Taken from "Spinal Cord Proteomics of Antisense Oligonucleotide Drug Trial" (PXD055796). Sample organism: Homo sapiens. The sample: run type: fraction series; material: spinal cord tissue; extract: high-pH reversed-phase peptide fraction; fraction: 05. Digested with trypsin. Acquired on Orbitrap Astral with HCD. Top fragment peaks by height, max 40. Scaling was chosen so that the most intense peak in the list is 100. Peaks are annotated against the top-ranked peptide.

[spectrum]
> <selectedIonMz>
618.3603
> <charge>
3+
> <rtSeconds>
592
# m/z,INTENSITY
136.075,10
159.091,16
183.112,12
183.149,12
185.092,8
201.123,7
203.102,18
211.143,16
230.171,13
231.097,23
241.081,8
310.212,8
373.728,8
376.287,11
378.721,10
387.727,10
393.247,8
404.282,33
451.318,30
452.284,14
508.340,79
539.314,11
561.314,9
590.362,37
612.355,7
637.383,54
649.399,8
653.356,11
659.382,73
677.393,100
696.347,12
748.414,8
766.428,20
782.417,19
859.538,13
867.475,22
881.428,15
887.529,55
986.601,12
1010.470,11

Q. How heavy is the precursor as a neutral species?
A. Neutral mass = 3 × (m/z − 1.00728) = 1852.059 Da.

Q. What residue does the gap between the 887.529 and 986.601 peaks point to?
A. Gap: 99.072 | Match: valine (V) | Residue mass: 99.068

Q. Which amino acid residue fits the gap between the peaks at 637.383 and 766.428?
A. Taking the difference yields 129.045, in agreement with glutamate (E), residue mass 129.043.

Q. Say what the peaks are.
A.
451.32 y1 +K(+304.21)
508.34 y2 +G
637.38 y3 +E
766.43 y4 +E
867.48 y5 +T
404.28 b1 +(+304.21)-V
590.36 b2 +W
677.39 b3 +S
887.53 b5 +PL
986.60 b6 +V
748.41 y4-H2O
659.38 b3-H2O
376.29 a1
649.40 a3
859.54 a5
612.36 p-H2O+++
183.11 VT-H2O internal
183.15 PL-CO internal
185.09 SP internal
201.12 VT internal
203.10 TE-CO internal
211.14 PL internal
231.10 TE internal
310.21 PLV internal
159.09 imm. W

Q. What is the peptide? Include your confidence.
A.
1) (+304.21)-VWSPLVTEEGK(+304.21) - almost certain, 99%